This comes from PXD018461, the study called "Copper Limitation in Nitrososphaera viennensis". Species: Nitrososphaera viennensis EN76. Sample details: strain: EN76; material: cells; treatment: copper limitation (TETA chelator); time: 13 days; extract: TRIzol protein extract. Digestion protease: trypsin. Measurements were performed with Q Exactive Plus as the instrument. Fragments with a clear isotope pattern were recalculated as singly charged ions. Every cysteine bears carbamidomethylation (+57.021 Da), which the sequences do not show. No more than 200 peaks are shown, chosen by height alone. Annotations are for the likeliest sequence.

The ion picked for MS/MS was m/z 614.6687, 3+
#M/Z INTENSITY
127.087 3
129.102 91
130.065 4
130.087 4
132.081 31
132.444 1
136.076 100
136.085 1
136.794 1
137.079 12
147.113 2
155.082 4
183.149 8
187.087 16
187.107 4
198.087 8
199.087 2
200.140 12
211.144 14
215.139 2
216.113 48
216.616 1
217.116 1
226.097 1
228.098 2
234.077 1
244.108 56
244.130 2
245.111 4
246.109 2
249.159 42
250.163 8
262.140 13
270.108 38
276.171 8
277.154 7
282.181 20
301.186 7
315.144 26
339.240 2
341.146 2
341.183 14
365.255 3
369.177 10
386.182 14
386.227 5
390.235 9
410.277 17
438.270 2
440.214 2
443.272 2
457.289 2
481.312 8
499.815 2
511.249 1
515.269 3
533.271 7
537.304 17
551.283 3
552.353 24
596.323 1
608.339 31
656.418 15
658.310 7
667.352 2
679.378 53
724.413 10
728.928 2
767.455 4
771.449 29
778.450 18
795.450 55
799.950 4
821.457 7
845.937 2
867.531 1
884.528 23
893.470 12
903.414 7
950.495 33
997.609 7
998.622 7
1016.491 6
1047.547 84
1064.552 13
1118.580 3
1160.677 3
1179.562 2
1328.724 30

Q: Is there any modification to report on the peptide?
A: No, none.

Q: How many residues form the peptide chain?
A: Length: 18 residues.

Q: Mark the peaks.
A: 147.11 y_1, 262.14 y_2, 390.24 y_3, 537.30 y_4, 608.34 y_5, 679.38 y_6, 778.45 y_7, 893.47 y_8, 950.50 y_9, 1047.55 y_10, 1118.58 y_11, 1328.72 y_13, 799.95 y_16++, 244.11 b_2, 315.14 b_3, 386.18 b_4, 724.41 b_7, 795.45 b_8, 1064.55 b_11, 129.10 y_1-H2O, 130.09 y_1-NH3, 244.13 y_2-H2O, 187.11 y_3-NH3++, 515.27 y_10-H2O++, 551.28 y_11-NH3++, 226.10 b_2-H2O, 216.11 a_2, 767.46 a_8, 127.09 internal PG-CO, 155.08 internal PG, 183.15 internal PL-CO, 200.14 internal AK, 211.14 internal PL, 270.11 internal PGD, 276.17 internal FK, 282.18 internal PLA, 339.24 internal KPL, 341.15 internal APGD, 369.18 internal PGDV, 410.28 internal AKPL, 440.21 internal PGDVA, 511.25 internal PGDVAA, 217.12 a_2 M+1, 245.11 b_2 M+1

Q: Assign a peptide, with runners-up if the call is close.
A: GWAAKPLAPGDVAAFKDK
Est. probability: 99%
Close rivals: none

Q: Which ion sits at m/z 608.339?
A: Ion y_5 is the peak at m/z 608.339: the last 5 residues (AFKDK), charge 1+.

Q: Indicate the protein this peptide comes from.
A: Probable endonuclease 4 (nfo, A0A060HHG5), residues 41 to 58.

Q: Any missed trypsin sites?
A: No cut occurred after K16, so the count is 1.

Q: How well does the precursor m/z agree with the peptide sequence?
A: Using the theoretical m/z of 614.6685, one obtains an error of +0.4 ppm.